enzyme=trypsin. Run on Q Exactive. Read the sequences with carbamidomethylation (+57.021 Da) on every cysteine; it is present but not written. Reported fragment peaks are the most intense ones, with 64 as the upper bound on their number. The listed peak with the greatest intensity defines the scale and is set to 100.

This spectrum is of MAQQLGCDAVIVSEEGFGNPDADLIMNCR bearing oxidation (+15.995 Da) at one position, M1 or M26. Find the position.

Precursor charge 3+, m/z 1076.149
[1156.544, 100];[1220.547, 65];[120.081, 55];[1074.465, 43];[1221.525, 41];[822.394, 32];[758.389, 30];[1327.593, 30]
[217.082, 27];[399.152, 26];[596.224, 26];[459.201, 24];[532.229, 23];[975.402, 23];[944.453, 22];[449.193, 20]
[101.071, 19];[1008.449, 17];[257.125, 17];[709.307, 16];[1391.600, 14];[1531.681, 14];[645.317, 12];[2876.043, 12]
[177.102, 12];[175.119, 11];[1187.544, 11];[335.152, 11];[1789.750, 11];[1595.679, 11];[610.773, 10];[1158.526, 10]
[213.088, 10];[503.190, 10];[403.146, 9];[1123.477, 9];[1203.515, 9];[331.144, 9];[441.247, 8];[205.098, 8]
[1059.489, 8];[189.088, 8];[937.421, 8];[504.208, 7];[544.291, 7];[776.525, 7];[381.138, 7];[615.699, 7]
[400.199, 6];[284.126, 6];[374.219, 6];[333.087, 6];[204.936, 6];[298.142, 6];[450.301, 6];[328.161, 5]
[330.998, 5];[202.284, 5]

Site = M26; peptide = MAQQLGCDAVIVSEEGFGNPDADLIM[Oxidation]NCR. The modification must be on M26, not on M1, to fit y_6 at 822.394, b_10 at 1074.465 and y_10 at 1220.547.

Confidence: firm
Labelled peaks:
101.07 immonium Q
120.08 immonium F
175.12 y_1
177.10 GF-CO internal
189.09 SE-CO internal
205.10 GF internal
213.09 PD internal
217.08 SE internal
257.13 QQ internal
284.13 PDA internal
328.16 AQQ internal
331.14 b_3
333.09 GCD internal
335.15 y_2
399.15 PDAD internal
403.15 SEEG internal
441.25 AQQL internal
449.19 y_3
459.20 b_4
532.23 y_4-CH4SO
596.22 y_4
610.77 y_10^2
709.31 y_5
822.39 y_6
937.42 y_7
975.40 b_9
1008.45 y_8
1059.49 y_9-CH4SO
1074.47 b_10
1123.48 y_9
1156.54 y_10-CH4SO
1187.54 b_11
1203.52 y_10-NH3
1220.55 y_10
1391.60 y_12
1595.68 y_14